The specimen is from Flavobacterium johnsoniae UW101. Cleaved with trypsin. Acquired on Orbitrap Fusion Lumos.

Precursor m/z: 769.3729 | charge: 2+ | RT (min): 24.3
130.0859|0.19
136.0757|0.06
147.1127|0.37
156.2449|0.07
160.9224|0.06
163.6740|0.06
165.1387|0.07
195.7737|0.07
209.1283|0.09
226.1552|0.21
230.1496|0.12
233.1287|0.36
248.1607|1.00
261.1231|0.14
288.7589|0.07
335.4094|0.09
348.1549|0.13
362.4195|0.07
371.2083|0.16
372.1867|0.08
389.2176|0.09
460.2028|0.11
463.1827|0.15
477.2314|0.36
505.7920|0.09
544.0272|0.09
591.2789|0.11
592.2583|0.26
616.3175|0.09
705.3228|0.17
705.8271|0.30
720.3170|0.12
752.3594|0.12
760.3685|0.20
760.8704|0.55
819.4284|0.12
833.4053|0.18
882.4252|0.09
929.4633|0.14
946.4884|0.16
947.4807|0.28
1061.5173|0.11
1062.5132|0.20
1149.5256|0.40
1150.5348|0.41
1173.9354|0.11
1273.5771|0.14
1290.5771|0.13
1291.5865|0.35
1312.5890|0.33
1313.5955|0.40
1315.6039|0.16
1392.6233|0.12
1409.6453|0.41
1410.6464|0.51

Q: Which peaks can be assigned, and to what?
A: y1-NH3 (130.0859); immonium Y (136.0757); y1 (147.1127); b2-NH3 (209.1283); b2 (226.1552); y2-H2O (230.1496); internal PY-CO (233.1287); y2 (248.1607); internal PY (261.1231); internal PYS (348.1549); b3-H2O (371.2083); b3 (389.2176); y4-NH3 (460.2028); internal PYSD (463.1827); y4 (477.2314); b5 (591.2789); y5 (592.2583); y12(2+) (705.3228); b6 (720.3170); parent-H2O(2+) (760.3685); b7 (833.4053); b8-NH3 (929.4633); b8 (946.4884); b9 (1061.5173); y10 (1149.5256); y10 13C (1150.5348); b11 (1290.5771); y11 (1312.5890); y11 13C (1313.5955); y12-NH3 (1392.6233); y12 (1409.6453); y12 13C (1410.6464)

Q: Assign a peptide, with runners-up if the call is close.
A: KPYSDELIDNDTK (99%)

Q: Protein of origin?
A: Multi-ubiquitin domain-containing protein (Fjoh_3057, A5FFE8), residues 64 to 76.

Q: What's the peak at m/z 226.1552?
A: Assignment for m/z 226.1552: b2, i.e. the first 2 residues (KP), charge 1+.

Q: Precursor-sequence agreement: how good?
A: We calculate m/z 769.3727, so the error is +0.3 ppm.